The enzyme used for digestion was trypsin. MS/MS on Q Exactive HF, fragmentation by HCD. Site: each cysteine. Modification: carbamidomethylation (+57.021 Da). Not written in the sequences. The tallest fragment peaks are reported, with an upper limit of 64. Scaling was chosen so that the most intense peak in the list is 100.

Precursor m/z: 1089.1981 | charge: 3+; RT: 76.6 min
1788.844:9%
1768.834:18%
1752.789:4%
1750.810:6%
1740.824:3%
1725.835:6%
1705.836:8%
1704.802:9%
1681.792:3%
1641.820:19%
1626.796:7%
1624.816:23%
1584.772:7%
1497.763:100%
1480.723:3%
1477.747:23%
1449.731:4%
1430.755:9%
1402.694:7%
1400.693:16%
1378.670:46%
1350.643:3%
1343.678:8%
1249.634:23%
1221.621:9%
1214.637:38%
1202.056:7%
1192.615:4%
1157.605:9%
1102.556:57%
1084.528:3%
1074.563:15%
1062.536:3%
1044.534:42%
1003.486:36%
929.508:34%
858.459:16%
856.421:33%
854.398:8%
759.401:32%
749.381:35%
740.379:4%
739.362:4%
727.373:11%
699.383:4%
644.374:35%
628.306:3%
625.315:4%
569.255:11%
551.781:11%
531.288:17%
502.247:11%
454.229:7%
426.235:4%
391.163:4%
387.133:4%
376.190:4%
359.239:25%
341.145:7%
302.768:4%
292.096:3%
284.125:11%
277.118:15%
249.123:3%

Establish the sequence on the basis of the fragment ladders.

Precursor m/z 1089.1981, charge 3+, neutral mass 3264.572 Da.

y-ion ladder, read starting at the C-terminus, from H2O plus a proton (19.018):
y 359.239: +340.221 = a stretch that the mass alone does not identify
y 531.288: +172.049 = a gap (could be D + G, in either order)
y 644.374: +113.086 = L/I
y 759.401: +115.027 = D
y 858.459: +99.058 = V
y 929.508: +71.049 = A
y 1044.534: +115.026 = D
y 1157.605: +113.071 = L/I
y 1214.637: +57.032 = G
y 1343.678: +129.041 = E
y 1400.693: +57.015 = G
y 1497.763: +97.070 = P
y 1641.820: +144.057 = a gap (could be G + S, in either order)
y 1788.844: +147.024 = M(+15.99)
Gap from the last y ion to MH+: 1476.74 = a stretch that the mass alone does not identify

b series, read from the N-terminus, beginning at a proton (1.007):
b 628.306: +627.299 = a stretch that the mass alone does not identify
b 727.373: +99.067 = V
b 856.421: +129.048 = E
b 1003.486: +147.065 = F
b 1102.556: +99.070 = V
b 1249.634: +147.078 = F
b 1378.670: +129.036 = E
b 1477.747: +99.077 = V
b 1681.792: +204.045 = a gap (could be G + M(+15.99), in either order)
b 1768.834: +87.042 = S

Given the precursor mass, the b ion at 1681.792 and the y ion at 1641.820 break bonds that are 57.02 apart: G

Partial sequence: [gap 627.299]VEFVFEVM[Oxidation]GSPGEGLDAVDL[gap 172.049][gap 340.221]. L = Leu or Ile.

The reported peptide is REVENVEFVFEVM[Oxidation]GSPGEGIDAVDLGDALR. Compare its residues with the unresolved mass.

REVEN weighs 627.298, for the gap of 627.299.
GD weighs 172.048, for the gap of 172.049.
ALR weighs 340.222, for the gap of 340.221.
Total: 3264.561 Da calculated, 3264.572 Da from the precursor.

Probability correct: 99%
Fragment annotation:
y15 1497.763
b9 1102.556
b11 1378.670
y10 1044.534
y12 1214.637
b8 1003.486
y15²⁺ 749.381
y6 644.374
y9 929.508
b7 856.421
y7 759.401
y3 359.239
b10 1249.634
b12 1477.747
y17 1641.820
b15 1768.834
y5 531.288
y8 858.459
y14 1400.693
int EF 277.118
a9 1074.563
int PGE 284.125
b6 727.373
b9²⁺ 551.781
int PGEGID 569.255
b8²⁺ 502.247
y18 1788.844
y11 1157.605
a10 1221.621
y13 1343.678
y16 1584.772
int PGEGI 454.229
int PGEG 341.145
b15-H2O 1750.810
b10²⁺ 625.315
y15-H2O²⁺ 740.379
b12²⁺ 739.362
a12 1449.731
int VEF 376.190
a6 699.383
int VM[Oxidation]GS 391.163
y15-NH3 1480.723
b14 1681.792
b5 628.306
int M[Oxidation]GS 292.096
b4-NH3²⁺ 249.123
a15 1740.824